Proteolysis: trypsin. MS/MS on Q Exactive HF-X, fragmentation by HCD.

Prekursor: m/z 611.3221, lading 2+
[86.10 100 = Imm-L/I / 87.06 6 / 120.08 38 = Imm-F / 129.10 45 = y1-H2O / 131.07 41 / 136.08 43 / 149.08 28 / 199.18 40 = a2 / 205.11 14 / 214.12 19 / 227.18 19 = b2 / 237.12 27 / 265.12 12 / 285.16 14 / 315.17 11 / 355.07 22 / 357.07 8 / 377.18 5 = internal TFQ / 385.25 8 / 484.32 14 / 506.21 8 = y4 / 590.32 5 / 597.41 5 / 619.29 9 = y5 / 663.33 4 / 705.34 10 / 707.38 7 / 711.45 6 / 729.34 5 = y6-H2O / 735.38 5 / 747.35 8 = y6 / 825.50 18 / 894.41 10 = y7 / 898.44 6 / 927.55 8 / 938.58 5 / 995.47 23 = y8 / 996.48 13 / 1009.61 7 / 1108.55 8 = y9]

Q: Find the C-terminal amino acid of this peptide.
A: Residue: lysine (K).

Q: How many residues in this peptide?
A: Residue count: 10.

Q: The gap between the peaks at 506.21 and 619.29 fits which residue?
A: Gap 113.08: leucine or isoleucine (L/I), residue mass 113.08.

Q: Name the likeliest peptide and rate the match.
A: ILTFQIDEDK
Certainty: secure, 99%
Apparently also in the isolation window: VNALNNIVLPR/2 at m/z 611.87, with b2 214.12, y3 385.25, y4 484.32, y5 597.41, y6 711.45, y7 825.50, y8 938.58, y9 1009.61